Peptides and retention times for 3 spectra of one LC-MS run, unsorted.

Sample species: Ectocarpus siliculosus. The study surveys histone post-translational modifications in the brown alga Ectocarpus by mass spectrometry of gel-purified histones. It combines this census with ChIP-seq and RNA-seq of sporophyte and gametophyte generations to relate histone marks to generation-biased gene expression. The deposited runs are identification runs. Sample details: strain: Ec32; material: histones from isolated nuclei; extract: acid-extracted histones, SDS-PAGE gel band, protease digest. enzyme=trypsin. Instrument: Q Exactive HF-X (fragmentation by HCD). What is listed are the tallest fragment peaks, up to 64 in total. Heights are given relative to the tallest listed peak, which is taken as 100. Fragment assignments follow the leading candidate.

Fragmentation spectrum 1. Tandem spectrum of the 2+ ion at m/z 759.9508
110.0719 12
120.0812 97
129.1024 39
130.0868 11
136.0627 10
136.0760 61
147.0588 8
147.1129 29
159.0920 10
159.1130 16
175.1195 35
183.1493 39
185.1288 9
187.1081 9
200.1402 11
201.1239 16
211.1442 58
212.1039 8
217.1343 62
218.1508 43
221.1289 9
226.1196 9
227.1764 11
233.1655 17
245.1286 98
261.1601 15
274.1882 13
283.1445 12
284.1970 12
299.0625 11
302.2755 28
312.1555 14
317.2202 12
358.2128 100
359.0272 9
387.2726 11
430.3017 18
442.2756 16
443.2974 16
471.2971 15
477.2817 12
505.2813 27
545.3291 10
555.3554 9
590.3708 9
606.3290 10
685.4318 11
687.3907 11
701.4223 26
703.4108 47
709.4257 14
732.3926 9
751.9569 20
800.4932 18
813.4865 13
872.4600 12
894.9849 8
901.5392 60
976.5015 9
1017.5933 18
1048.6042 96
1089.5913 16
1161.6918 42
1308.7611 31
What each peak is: 120.0812: Imm-F | 129.1024: y1-18 | 130.0868: y1-17 | 147.1129: y1 | 183.1493: a2 | 200.1402: y2-18 | 201.1239: y2-17 | 211.1442: b2 | 217.1343: internal PF-28 | 218.1508: y2 | 233.1655: internal FL-28 | 245.1286: internal PF | 261.1601: internal FL | 284.1970: internal LVA | 317.2202: y3 | 358.2128: b3 | 430.3017: y4 | 471.2971: b4 | 505.2813: internal PFLF | 545.3291: y5 | 606.3290: internal PFLFT | 701.4223: y6 | 703.4108: y12^2 | 800.4932: y7 | 901.5392: y8 | 1048.6042: y9 | 1089.5913: b9 | 1161.6918: y10 | 1308.7611: y11
Proposed peptide: IPFLFTVK[+27.9949]DLVAK [fairly high]
tR = 99.9 min

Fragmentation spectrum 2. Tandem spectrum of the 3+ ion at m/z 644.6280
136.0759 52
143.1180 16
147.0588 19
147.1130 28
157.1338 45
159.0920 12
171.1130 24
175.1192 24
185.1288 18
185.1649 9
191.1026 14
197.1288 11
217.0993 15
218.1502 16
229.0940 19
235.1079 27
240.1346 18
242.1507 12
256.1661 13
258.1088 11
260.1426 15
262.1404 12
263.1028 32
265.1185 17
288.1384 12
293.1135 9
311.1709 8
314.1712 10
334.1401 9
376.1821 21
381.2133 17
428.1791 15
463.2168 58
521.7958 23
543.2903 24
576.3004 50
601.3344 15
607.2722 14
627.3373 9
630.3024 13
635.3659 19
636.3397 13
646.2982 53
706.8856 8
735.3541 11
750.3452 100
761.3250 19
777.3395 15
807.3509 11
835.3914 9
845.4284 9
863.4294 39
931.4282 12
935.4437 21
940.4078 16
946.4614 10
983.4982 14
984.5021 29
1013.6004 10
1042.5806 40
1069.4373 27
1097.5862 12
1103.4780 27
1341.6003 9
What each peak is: 136.0759: Imm-Y | 147.1130: y1 | 235.1079: a2 | 262.1404: y2 | 263.1028: b2 | 334.1401: b3 | 376.1821: y3 | 463.2168: y4 | 576.3004: y5 | 735.3541: y12^2 | 750.3452: y6 | 777.3395: b7 | 835.3914: y14^2 | 845.4284: y7-18 | 863.4294: y7 | 940.4078: b8 | 1069.4373: b9 | 1341.6003: y11
Proposed peptide: FDAEKGEYEIC[+71.0371]LSNDK [fairly high]
tR = 52.3 min

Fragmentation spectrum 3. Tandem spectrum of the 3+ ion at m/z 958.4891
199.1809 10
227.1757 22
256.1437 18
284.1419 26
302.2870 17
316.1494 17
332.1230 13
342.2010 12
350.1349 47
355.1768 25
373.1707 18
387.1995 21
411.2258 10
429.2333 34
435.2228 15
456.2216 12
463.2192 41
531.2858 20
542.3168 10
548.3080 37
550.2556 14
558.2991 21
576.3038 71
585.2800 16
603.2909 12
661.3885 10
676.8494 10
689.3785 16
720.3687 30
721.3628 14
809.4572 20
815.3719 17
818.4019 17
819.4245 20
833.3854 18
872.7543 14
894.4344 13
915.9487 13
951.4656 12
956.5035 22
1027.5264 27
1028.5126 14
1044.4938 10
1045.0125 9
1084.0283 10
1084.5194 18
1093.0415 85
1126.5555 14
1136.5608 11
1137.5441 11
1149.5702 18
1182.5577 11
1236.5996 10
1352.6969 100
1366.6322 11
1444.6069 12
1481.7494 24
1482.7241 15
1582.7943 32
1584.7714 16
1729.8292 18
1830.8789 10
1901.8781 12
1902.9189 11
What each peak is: 199.1809: internal LL-28 | 227.1757: internal LL | 316.1494: internal SDL | 332.1230: b3-18 | 342.2010: internal DLL | 350.1349: b3 | 355.1768: internal PWA | 387.1995: y3 | 429.2333: internal SDLL | 435.2228: a4 | 456.2216: internal PWAT | 463.2192: b4 | 548.3080: a5 | 550.2556: y4 | 558.2991: b5-18 | 576.3038: b5 | 603.2909: internal PWATF | 661.3885: a6 | 676.8494: y12^2 | 689.3785: b6 | 720.3687: y6 | 819.4245: y7 | 915.9487: y16^2 | 951.4656: y17^2 | 956.5035: y8 | 1027.5264: y9 | 1044.4938: y18^2 | 1084.0283: y19-18^2 | 1084.5194: y19-17^2 | 1093.0415: y19^2 | 1149.5702: y20^2 | 1352.6969: y12 | 1481.7494: y13 | 1582.7943: y14 | 1729.8292: y15 | 1830.8789: y16
Proposed peptide: FSDLLIPWATFTEPEVAHVGLYPRD [high]
tR = 101.5 min